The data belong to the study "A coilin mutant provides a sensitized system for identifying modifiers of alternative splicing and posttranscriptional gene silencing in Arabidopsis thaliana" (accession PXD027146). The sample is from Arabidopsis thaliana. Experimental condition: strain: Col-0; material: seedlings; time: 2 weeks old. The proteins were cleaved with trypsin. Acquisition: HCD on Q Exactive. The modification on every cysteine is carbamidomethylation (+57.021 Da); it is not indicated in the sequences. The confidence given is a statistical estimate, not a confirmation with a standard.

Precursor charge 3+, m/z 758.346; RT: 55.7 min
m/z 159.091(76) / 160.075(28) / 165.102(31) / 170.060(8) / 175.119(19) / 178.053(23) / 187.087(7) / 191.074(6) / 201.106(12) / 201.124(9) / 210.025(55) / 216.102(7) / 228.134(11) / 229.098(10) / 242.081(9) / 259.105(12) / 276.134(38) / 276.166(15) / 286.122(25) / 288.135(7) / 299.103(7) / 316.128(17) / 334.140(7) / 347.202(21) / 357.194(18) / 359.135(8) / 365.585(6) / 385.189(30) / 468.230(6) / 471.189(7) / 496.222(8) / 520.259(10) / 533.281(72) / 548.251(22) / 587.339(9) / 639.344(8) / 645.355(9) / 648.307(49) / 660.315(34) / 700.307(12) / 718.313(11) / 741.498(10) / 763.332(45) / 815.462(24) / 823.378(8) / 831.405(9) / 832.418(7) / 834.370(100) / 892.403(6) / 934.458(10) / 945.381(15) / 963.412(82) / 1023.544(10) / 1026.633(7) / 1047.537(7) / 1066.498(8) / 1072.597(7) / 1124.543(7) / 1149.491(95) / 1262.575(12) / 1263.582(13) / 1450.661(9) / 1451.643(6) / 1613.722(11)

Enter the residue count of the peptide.
Number of residues: 19.

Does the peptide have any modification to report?
No modification to report.

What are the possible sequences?
  FQPMGVYSTLWEADDWATR | 99%

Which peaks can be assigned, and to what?
| m/z | ion |
|---|---|
| 175.12 | y1 |
| 276.17 | y2 |
| 347.20 | y3 |
| 533.28 | y4 |
| 648.31 | y5 |
| 763.33 | y6 |
| 834.37 | y7 |
| 963.41 | y8 |
| 1149.49 | y9 |
| 1262.58 | y10 |
| 1450.66 | y12 |
| 1613.72 | y13 |
| 276.13 | b2 |
| 660.32 | b6 |
| 823.38 | b7 |
| 1124.54 | b10 |
| 165.10 | y3-H2O++ |
| 259.11 | b2-NH3 |
| 892.40 | b8-H2O |
| 201.11 | PM-CO internal |
| 229.10 | PM internal |
| 286.12 | PMG internal |
| 288.14 | MGV internal |
| 316.13 | WE internal |
| 385.19 | PMGV internal |
| 548.25 | PMGVY internal |
| 159.09 | immonium W |
| 1263.58 | y10 isotope |

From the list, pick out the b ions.
b2, b6, b7 and b10.